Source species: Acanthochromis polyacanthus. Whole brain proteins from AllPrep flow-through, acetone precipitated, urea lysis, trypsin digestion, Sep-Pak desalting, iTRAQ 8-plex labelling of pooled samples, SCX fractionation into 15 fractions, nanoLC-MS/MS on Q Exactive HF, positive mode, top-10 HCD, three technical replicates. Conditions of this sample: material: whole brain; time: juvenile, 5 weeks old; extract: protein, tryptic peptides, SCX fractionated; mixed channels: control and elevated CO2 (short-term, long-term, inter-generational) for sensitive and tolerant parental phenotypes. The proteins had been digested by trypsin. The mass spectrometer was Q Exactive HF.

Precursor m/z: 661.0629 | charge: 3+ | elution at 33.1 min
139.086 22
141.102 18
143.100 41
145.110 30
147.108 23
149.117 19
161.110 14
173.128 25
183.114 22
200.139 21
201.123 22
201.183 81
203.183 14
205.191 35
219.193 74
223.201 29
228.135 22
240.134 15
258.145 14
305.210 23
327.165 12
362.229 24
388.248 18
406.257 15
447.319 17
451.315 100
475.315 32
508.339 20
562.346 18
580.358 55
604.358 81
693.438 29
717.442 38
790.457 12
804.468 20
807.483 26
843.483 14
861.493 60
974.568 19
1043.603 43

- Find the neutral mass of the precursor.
  Result 1980.167 Da; calc: (m/z − 1.00728) × 3.

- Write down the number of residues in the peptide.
  Number of residues: 13.

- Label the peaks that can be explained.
  173.128: IS-CO internal, 200.139: LN-CO internal, 201.123: IS internal, 228.135: LN internal, 240.134: ISG-H2O internal, 258.145: ISG internal, 305.210: whole tag, 362.229: b1+, 447.319: a2+, 451.315: y1+, 475.315: b2+, 562.346: y2-H2O+, 580.358: y2+, 604.358: b3+, 693.438: y3+, 717.442: b4+, 790.457: y4-NH3+, 804.468: b5+, 807.483: y4+, 843.483: b6-H2O+, 861.493: b6+, 974.568: b7+, 1043.603: b8-H2O+

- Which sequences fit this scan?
  (itraq8)-GIEISGLSLNLEK(itraq8)
Confidence in the match: very strong, 99%
Not ruled out: n/a

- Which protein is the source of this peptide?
  Dihydrolipoyl dehydrogenase (A0A3Q1EKF1), residues 109 to 121 (other genes whose proteins hold it: 1).

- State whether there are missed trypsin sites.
  There are none.

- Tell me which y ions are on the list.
  y1, y2, y3 and y4.

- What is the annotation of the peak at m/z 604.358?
  m/z 604.358 is due to b3+, that is, the first 3 residues (GIE), charge 1+.